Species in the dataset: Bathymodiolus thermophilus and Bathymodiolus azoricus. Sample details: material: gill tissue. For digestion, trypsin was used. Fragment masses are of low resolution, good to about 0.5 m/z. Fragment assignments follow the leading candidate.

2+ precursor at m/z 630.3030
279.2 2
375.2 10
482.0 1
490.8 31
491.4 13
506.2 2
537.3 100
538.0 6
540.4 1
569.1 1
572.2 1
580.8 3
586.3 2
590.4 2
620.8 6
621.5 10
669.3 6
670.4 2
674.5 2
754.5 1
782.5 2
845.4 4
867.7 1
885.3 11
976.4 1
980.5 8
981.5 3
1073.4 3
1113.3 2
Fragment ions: y10^2 (537.3), b9 (885.3), parent-H2O^2 (621.5), y3 (375.2), y8 (845.4), y10 (1073.4), y11^2 (580.8), y6 (674.5), b6 (586.3), y4 (506.2)
Proposed peptide: VSPMGNPAMPMK
How sure: secure
Modified residues: none; Calculated mass: 1258.5872 Da; Mass error: +3.4 ppm; Cleavages seen: 6 of 11; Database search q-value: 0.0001; Measured neutral mass: 1258.591 Da; Stretches of unproven order: P3-M4, G5-N6, P7-A8, P10-K12